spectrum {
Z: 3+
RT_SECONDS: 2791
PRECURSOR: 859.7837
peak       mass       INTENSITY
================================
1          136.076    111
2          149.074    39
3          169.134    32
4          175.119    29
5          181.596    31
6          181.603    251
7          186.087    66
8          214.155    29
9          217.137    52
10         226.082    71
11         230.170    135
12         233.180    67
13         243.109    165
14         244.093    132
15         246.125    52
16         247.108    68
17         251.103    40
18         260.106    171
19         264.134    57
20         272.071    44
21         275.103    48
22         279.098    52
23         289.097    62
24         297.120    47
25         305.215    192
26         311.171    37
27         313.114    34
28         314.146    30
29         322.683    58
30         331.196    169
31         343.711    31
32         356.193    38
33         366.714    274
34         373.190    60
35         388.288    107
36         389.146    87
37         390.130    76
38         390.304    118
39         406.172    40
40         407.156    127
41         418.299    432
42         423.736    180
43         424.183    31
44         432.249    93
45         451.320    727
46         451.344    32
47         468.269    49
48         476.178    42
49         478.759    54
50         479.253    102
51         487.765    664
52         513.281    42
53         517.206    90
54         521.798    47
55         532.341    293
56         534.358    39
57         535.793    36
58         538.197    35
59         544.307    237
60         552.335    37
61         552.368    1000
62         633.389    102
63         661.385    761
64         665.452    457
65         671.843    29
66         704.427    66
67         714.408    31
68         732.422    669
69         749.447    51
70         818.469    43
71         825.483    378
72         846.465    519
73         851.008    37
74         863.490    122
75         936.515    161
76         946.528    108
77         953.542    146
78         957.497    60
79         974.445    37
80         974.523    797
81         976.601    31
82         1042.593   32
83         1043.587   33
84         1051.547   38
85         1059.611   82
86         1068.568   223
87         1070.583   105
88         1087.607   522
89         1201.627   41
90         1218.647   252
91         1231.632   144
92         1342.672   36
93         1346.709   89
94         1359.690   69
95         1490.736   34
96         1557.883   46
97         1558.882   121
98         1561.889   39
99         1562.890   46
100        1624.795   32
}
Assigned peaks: y1 +K[TMTpro] (451.320) | y2 +T (552.368) | y3 +L (665.452) | y4 +C[Carbamidomethyl] (825.483) | y5 +Q (953.542) | y6 +D (1068.568) | y7 +Y (1231.632) | y8 +Q (1359.690) | y9 +M (1490.736) | b1 +[TMTpro]-I (418.299) | b2 +N (532.341) | b3 +E (661.385) | b4 +A (732.422) | b5 +N (846.465) | b6 +Q (974.523) | b7 +L (1087.607) | b8 +M (1218.647) | b9 +Q (1346.709) | b11 +YD (1624.795) | y2-H2O (534.358) | y5-NH3 (936.515) | y5-H2O 2+ (468.269) | y6-NH3 (1051.547) | y8-NH3 (1342.672) | b4-H2O (714.408) | b6-NH3 (957.497) | b7-NH3 (1070.583) | b8-NH3 (1201.627) | a1 (390.304) | a3 (633.389) | a4 (704.427) | a5 (818.469) | a6 (946.528) | a7 (1059.611) | int. AN (186.087) | int. NE-H2O (226.082) | int. NQ (243.109) | int. NE (244.093) | int. YD-CO (251.103) | int. MQ (260.106) | int. YD (279.098) | int. QC[Carbamidomethyl] (289.097) | int. ANQ (314.146) | int. NQL (356.193) | int. QLM (373.190) | int. QYD (407.156) | int. DQC[Carbamidomethyl]L (517.206) | int. MQYD (538.197) | Imm-Y (136.076) | intact tag (305.215)
Match: [TMTpro]-INEANQLMQYDQC[Carbamidomethyl]LTK[TMTpro]
Posterior probability: 0.99
Competing matches: none
Theoretical neutral mass: 2576.3224 Da; Error: +2.7 ppm; Intensity explained: 71%; Bond coverage: 15 of 15; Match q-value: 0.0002; From protein: N-acetylgalactosaminyltransferase 7 (Galnt7, Q80VA0); Residues: 573-588; Residues the ladder does not order: none

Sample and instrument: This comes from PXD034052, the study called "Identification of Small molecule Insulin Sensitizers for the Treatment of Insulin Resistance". The analysed material came from Mus musculus. Recorded for this sample: multiplex: pooled TMTpro-16plex channels of mixed experimental conditions. Proteins were cut into peptides with trypsin. Fragmentation was carried out by HCD, with Orbitrap Eclipse as the instrument.